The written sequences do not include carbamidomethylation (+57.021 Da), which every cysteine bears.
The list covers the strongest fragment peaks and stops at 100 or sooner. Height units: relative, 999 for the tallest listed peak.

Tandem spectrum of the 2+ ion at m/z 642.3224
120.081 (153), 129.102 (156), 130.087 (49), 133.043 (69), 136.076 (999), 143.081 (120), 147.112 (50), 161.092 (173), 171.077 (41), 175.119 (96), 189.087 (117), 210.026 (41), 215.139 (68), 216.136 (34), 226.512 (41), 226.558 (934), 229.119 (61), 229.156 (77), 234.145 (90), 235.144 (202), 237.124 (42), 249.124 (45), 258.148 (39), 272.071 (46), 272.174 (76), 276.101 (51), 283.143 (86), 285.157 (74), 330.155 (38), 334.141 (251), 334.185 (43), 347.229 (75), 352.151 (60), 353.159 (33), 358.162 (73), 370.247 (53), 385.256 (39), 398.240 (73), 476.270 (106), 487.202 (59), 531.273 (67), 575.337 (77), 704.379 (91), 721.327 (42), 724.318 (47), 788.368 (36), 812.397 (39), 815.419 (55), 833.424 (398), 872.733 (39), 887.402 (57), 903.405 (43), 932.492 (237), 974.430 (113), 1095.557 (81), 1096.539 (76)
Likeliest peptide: STYVEEVELSK (confidence 0.99)
PTMs: none; Chemical formula: C56H90N12O22; Calculated mass: 1282.6293 Da; Precursor mass error: +0.8 ppm; From protein: Pantothenate synthetase (panC, A0ABX5QSG5); Position in protein: 104-114; Measured neutral mass: 1282.630 Da; Cleavage: one end was not made by the enzyme
Fragment assignments:
* 129.102 = y_1-H2O
* 130.087 = y_1-NH3
* 136.076 = immonium Y
* 147.112 = y_1
* 161.092 = a_2
* 171.077 = b_2-H2O
* 189.087 = b_2
* 216.136 = y_2-H2O
* 229.119 = internal VE
* 234.145 = y_2
* 334.141 = b_3-H2O
* 347.229 = y_3
* 352.151 = b_3
* 358.162 = internal VEE
* 476.270 = y_4
* 487.202 = internal EEVE
* 575.337 = y_5
* 704.379 = y_6
* 815.419 = y_7-H2O
* 833.424 = y_7
* 932.492 = y_8
* 1095.557 = y_9

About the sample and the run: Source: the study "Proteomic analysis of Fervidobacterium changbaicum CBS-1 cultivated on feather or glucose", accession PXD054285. Organism: Fervidobacterium changbaicum. Experimental condition: strain: CBS-1; genome: CP026721. Peptides were produced with trypsin as the protease. Mass spectrometer used: Orbitrap Exploris 480.